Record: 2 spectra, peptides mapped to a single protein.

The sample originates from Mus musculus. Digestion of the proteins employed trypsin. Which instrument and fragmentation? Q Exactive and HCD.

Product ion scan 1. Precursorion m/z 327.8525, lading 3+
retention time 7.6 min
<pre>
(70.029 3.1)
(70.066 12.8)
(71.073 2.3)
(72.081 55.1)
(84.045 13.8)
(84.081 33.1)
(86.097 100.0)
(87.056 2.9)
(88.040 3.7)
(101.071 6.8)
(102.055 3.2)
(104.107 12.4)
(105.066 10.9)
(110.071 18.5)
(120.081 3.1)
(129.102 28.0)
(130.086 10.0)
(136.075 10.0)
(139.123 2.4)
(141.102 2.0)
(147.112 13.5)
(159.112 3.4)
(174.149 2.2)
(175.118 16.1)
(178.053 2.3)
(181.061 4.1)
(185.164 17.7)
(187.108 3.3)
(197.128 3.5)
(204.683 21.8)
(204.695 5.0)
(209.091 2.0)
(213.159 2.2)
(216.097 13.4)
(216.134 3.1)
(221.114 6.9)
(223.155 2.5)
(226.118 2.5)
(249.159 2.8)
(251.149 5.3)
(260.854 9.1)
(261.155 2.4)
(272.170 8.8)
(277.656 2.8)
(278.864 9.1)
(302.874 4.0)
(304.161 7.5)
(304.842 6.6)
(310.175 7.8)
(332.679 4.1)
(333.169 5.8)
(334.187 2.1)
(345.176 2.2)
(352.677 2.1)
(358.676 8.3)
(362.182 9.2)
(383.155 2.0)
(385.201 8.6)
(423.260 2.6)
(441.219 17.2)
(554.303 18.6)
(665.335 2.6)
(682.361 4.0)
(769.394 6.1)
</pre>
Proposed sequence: LVSQLHER, almost certain
What each peak is: {"y1 +R": 175.118, "y2 +E": 304.161, "y3 +H": 441.219, "y3²⁺": 221.114, "y4 +L": 554.303, "y4²⁺": 277.656, "y5 +Q": 682.361, "y6 +S": 769.394, "y6²⁺": 385.201, "b2 +LV": 213.159, "y5-NH3": 665.335, "y5-H2O²⁺": 332.679, "y5-NH3²⁺": 333.169, "a2": 185.164, "int. VS-CO": 159.112, "int. VS": 187.108, "int. SQ": 216.097, "int. LH-CO": 223.155, "int. LH": 251.149, "Imm-V": 72.081, "Imm-E-H2O": 84.045, "Imm-L/I": 86.097, "Imm-Q": 101.071, "Imm-E": 102.055, "Imm-H": 110.071}

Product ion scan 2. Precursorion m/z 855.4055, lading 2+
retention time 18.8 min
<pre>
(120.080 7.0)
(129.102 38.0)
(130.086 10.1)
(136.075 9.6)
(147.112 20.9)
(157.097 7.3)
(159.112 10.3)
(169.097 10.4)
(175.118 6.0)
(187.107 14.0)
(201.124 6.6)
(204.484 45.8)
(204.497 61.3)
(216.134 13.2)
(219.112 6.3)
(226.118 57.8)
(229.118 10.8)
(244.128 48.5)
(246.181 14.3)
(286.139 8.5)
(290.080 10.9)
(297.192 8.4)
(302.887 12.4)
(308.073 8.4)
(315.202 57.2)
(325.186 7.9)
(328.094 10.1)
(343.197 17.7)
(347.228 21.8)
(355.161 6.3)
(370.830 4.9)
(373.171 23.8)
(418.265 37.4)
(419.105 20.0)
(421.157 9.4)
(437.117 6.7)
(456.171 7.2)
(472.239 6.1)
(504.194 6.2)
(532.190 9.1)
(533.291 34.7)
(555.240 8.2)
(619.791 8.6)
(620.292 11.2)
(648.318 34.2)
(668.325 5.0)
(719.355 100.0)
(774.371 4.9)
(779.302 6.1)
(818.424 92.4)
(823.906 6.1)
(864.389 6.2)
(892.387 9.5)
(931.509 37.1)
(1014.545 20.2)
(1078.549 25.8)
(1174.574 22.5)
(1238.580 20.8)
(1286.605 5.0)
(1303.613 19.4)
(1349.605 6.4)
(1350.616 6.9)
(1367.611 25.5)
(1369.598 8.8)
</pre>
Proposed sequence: VSGVEC[Carbamidomethyl]M[Oxidation]IVAN[Deamidated]DATVK, almost certain
What each peak is: {"y1 +K": 147.112, "y2 +V": 246.181, "y3 +T": 347.228, "y4 +A": 418.265, "y5 +D": 533.291, "y6 +N[Deamidated]": 648.318, "y7 +A": 719.355, "y8 +V": 818.424, "y9 +I": 931.509, "y10 +M[Oxidation]": 1078.549, "y11 +C[Carbamidomethyl]": 1238.580, "y11²⁺": 619.791, "y12 +E": 1367.611, "b2 +VS": 187.107, "b3 +G": 244.128, "b4 +V": 343.197, "b5 +E": 472.239, "b7 +C[Carbamidomethyl]M[Oxidation]": 779.302, "b8 +I": 892.387, "y1-H2O": 129.102, "y1-NH3": 130.086, "y10-CH4SO": 1014.545, "y11-CH4SO": 1174.574, "y12-CH4SO": 1303.613, "y12-H2O": 1349.605, "b2-H2O": 169.097, "b3-H2O": 226.118, "b4-H2O": 325.186, "a2": 159.112, "a3": 216.134, "a4": 315.202, "a8": 864.389, "int. GV": 157.097, "int. TV": 201.124, "int. VE": 229.118, "int. GVE": 286.139, "int. EC[Carbamidomethyl]": 290.080, "int. C[Carbamidomethyl]M[Oxidation]": 308.073, "int. SGVE": 373.171, "int. EC[Carbamidomethyl]M[Oxidation]-H2O": 419.105, "int. C[Carbamidomethyl]M[Oxidation]I": 421.157, "int. EC[Carbamidomethyl]M[Oxidation]": 437.117, "y11²⁺ 13C": 620.292, "y12-H2O 13C": 1350.616}

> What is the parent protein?
Methylcrotonoyl-CoA carboxylase beta chain, mitochondrial (Mccc2, Q3ULD5).

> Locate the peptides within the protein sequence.
LVSQLHER (52-59), VSGVECMIVANDATVK (126-141).

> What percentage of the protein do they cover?
4% of the protein: 24 of 563 residues.